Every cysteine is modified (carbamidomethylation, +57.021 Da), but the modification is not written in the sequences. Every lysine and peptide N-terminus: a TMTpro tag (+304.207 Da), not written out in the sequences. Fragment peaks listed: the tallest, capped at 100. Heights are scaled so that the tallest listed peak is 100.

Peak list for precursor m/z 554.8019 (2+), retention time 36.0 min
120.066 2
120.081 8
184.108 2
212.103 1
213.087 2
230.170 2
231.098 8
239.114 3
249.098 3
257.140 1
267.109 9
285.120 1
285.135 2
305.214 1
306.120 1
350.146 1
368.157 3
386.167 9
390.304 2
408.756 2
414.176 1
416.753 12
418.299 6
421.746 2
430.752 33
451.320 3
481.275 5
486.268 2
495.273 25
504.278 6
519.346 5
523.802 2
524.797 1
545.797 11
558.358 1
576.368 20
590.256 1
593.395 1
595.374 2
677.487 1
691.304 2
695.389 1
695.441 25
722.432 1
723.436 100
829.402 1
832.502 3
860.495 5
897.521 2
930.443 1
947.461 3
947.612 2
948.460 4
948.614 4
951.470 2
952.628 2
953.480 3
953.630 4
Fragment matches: 723.436 b4; 430.752 b5++; 495.273 b6++; 695.441 a4; 576.368 b3; 545.797 prec-H2O++; 386.167 y3; 267.109 int(HE); 120.081 imm(F); 231.098 y2-H2O; 418.299 b1; 860.495 b5; 519.346 b2; 368.157 y3-H2O; 249.098 int(HE-H2O); 239.114 int(HE-CO); 832.502 a5; 421.746 b5-H2O++; 390.304 a1; 285.135 int(FH); 691.304 y6; 486.268 b6-H2O++; 120.066 y1; 305.214 cleaved tag; 414.176 int(FHE); 590.256 y5; 558.358 b3-H2O; 257.140 int(FH-CO)
Sequence: LTGFHET
Probability: 0.98
Mods: only the fixed ones
Chemical formula: C44[13C]7H78N10[15N]2O15
Calculated mass: 1107.5885 Da
Bond coverage: 6 of 6
Order not fixed by the main ion series: none

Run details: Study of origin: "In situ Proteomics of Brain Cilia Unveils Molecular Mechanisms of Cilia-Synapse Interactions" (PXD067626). The sample is from Mus musculus. Sample conditions: extract: streptavidin-enriched biotinylated proteins; fraction: fraction 8. The proteins underwent trypsin digestion. Fragmentation method: HCD.